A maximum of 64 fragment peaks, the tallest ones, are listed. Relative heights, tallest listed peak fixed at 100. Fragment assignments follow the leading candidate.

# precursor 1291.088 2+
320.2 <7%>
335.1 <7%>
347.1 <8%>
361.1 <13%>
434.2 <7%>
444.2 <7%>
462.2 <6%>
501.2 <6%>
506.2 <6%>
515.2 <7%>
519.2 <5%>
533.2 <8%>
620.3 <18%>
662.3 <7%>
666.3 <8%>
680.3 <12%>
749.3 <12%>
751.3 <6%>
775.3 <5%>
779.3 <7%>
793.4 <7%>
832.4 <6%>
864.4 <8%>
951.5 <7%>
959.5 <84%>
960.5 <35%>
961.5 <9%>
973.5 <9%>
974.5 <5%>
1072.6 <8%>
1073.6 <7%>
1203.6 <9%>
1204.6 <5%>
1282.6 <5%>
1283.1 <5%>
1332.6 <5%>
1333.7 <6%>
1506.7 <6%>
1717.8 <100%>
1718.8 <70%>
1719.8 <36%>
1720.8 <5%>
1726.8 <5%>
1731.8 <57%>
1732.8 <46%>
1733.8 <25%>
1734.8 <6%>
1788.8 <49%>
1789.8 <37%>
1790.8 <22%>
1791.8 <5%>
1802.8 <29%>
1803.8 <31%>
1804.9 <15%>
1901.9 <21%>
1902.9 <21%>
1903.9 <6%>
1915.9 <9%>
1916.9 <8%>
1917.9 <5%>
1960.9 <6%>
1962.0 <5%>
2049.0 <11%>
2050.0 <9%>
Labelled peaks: none
Ranked matches: no peptide assigned
Observed mass: 2580.161 Da

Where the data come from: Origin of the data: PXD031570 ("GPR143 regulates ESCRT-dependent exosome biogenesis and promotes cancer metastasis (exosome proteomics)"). The sample under study is from Homo sapiens. Experimental condition: strain: MCF7; material: exosomes. Tandem mass spectra were obtained on Q Exactive. Low-resolution MS/MS; allow 0.5 m/z on fragment masses.